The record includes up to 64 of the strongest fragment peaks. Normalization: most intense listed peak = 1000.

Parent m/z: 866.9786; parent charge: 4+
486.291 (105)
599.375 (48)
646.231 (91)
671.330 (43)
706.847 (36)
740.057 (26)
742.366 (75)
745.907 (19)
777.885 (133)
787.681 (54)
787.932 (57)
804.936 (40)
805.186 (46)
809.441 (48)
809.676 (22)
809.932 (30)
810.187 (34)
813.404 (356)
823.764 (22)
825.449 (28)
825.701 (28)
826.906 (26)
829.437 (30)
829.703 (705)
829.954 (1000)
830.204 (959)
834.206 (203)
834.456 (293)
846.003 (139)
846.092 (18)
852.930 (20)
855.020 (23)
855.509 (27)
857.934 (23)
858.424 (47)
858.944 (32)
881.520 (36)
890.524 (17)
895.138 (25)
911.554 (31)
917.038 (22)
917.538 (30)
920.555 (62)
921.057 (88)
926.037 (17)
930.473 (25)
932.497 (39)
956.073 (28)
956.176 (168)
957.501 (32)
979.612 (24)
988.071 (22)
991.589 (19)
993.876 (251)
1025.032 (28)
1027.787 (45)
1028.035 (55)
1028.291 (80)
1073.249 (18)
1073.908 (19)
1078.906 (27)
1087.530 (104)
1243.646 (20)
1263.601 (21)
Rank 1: RAVPAFADGQEQAAAAAPVARPAPTAPVLALPASVL (90%)
Elemental formula: C156H254N44O45
Bond coverage: 11 of 35
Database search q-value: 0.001
From protein: Uncharacterized protein (CHLRE_07g319950v5, A0A2K3DJ01)
Ion assignments:
ion	m/z
y5+	486.291
y6+	599.375
b13++	671.330
b14++	706.847
b15++	742.366
b16++	777.885
b17++	813.404
b26+++	829.437
b18-H2O++	852.930
y19-H2O++	911.554
y19++	920.555
y19++ iso1	921.057
b29+++	932.497
y20++	956.073
b30+++	956.176
y10+	979.612
y21++	991.589
b31+++	993.876
b21++	1025.032
b34+++	1078.906
b26++	1243.646

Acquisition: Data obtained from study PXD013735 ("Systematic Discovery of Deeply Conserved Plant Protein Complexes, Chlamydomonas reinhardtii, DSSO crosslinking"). organism=Chlamydomonas reinhardtii. Proteins were subjected to digestion with chymotrypsin. Spectra were acquired by CID fragmentation; the instrument was Orbitrap Fusion Lumos.